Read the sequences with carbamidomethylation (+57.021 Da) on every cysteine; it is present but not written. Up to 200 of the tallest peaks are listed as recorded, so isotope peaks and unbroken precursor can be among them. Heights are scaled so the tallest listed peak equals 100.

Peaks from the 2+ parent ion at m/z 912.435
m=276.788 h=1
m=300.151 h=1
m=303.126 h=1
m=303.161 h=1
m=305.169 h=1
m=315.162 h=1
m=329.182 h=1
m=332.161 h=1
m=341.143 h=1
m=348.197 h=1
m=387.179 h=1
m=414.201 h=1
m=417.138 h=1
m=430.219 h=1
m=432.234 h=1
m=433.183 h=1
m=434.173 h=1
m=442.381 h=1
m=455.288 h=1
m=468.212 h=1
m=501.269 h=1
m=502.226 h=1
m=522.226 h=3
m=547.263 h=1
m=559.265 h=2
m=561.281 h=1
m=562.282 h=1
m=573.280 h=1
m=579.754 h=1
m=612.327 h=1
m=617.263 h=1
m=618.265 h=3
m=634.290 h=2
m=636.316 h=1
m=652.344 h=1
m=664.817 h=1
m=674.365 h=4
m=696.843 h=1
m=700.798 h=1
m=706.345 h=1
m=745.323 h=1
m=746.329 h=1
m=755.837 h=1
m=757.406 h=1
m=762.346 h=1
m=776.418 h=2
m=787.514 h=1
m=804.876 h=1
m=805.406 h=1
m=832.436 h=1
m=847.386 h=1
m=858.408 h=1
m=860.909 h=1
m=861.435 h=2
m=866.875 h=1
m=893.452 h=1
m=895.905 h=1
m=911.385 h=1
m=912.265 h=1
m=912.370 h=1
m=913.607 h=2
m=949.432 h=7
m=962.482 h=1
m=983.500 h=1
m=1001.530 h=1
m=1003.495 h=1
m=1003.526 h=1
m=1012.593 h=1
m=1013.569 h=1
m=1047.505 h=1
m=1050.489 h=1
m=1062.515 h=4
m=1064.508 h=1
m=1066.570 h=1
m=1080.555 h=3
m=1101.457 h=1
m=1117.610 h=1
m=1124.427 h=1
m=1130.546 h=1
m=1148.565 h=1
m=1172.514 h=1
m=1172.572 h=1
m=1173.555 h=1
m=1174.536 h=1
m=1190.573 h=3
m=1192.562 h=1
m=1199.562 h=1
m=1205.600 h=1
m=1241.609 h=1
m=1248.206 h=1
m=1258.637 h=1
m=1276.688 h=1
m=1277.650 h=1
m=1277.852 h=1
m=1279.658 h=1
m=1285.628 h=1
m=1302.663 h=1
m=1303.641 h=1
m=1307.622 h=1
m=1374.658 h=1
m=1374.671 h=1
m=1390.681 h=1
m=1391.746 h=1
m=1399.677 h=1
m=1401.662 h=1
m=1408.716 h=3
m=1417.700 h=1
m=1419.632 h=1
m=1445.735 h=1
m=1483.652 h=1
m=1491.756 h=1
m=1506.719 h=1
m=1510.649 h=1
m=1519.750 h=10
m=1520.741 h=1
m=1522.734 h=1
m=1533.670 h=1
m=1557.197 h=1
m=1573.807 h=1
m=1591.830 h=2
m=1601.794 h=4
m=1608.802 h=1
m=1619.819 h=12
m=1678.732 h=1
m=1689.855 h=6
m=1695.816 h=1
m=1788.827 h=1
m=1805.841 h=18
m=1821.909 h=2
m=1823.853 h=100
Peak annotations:
522.226 y4+
706.345 y6+ +AI
949.432 y8+ +QD
1062.515 y9+ +I
1190.573 y10+ +Q
1390.681 y11+ +K(lac)
434.173 b4+
634.290 b5+ +K(lac)
762.346 b6+ +Q
1003.495 b8+ +IQ
1172.572 y10-H2O+
1173.555 y10-NH3+
617.263 b5-NH3+
745.323 b6-NH3+
858.408 b7-NH3+
1823.853 p+
Sequences that fit:
1) QSSMK(lac)QIQDAIDMEK (40%)
2) another sequence or form (60%)

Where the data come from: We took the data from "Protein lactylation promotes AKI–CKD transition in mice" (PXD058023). The sample material stems from Mus musculus. Conditions of this sample: material: kidney. The sample was digested using trypsin. Instrument | timsTOF Pro. Fragment m/z values are singly charged equivalents where a charge could be assigned, and as recorded otherwise.